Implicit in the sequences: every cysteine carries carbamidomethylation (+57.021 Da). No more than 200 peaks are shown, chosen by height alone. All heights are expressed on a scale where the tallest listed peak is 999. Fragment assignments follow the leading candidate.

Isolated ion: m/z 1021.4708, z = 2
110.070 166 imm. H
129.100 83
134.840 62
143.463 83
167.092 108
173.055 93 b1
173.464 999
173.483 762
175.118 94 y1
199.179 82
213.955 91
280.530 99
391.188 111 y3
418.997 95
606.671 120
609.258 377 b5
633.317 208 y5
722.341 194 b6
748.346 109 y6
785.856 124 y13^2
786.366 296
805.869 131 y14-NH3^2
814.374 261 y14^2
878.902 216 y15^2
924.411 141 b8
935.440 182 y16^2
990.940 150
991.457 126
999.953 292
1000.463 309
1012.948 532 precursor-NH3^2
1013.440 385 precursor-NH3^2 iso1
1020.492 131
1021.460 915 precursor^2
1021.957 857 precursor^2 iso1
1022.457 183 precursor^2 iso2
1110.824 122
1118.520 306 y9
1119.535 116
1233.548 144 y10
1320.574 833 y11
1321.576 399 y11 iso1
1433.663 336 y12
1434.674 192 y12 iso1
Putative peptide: [Carbamyl]-ELEGHISDLQEDLESER - 85% / none of these - 15%
Elemental formula: C83H132N24O36; Calculated monoisotopic mass: 2040.9236 Da; Precursor error: +1.7 ppm; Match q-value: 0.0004; Order not fixed by the main ion series: L9-E11, L13-E14, S15-E16

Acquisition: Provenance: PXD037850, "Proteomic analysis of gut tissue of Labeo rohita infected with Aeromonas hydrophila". The sample under study is from Labeo rohita. Recorded for this sample: material: intestine tissue; treatment: vehicle (PBS injection); time: 48 hours post infection. Peptides were produced with trypsin as the protease. Fragmentation was carried out by HCD, with Orbitrap Fusion as the instrument.